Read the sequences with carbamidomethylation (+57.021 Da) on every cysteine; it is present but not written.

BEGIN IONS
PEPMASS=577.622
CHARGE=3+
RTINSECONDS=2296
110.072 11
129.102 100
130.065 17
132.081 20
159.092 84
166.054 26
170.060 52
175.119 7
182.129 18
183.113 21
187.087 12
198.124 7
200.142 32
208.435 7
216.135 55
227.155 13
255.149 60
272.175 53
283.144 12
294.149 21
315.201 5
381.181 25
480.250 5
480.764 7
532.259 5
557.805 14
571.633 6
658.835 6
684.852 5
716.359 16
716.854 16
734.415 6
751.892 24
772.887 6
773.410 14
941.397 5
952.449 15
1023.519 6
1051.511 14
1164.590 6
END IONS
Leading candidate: WLDSDARNPPVVSKM(ox)
Estimated confidence: 0.99
Modifications: oxidation on M15
Explained intensity: 29%
Protein: Bifunctional epoxide hydrolase 2 (EPHX2, P34913)
Taxon: Homo sapiens
Order not fixed by the main ion series: L2-D3, S4-D5, A6-V11
Interpreted peaks: 159.092 immonium W | 166.054 y1+ | 272.175 a2+ | 294.149 y2+ | 315.201 internal VSK | 381.181 y3+ | 480.250 y4+ | 557.805 y10++ | 658.835 y12++ | 772.887 y14++

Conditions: Species of origin: Homo sapiens. Sample details: run type: fraction series; material: kidney cortex biopsy, pooled; fraction: gel slice 12. The digestion used trypsin. Analysis was carried out on Q Exactive HF.